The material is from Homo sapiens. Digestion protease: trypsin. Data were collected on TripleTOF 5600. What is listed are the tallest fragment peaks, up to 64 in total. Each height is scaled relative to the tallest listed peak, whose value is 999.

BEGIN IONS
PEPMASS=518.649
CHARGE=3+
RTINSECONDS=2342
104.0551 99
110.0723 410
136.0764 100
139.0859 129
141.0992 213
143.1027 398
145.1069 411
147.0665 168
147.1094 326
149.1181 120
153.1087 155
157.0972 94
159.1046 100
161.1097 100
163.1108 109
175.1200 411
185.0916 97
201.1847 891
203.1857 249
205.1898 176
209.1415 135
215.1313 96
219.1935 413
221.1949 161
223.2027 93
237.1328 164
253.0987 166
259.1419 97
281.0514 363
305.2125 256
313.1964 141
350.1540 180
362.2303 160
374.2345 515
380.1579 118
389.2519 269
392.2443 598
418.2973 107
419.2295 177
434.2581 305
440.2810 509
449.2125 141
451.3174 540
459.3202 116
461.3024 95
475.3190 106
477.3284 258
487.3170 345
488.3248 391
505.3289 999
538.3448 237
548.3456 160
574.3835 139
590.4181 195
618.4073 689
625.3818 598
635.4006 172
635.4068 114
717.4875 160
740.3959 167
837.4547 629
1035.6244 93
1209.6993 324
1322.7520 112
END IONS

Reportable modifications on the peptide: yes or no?
Yes, the peptide bears an iTRAQ 8-plex tag on the N-terminus.

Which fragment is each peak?
imm H: 110.07
y1: 175.12
y2-NH3: 259.14
cleaved tag: 305.21
y5++: 313.20
y3: 389.25
b1: 392.24
y7++: 419.23
int VPDH: 449.21
a2: 477.33
b2-H2O: 487.32
y4: 488.32
b2: 505.33
a3: 590.42
b3: 618.41
y5: 625.38
b4: 717.49
y6: 740.40
y7: 837.45

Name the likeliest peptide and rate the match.
1. (itraq8)-SLLVPDHVITR | 99%

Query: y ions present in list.
y1, y3, y4, y5, y6 and y7.

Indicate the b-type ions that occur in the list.
b1, b2, b3 and b4.

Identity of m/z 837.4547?
m/z 837.4547 corresponds to y7, i.e. the last 7 residues (PDHVITR), charge 1+.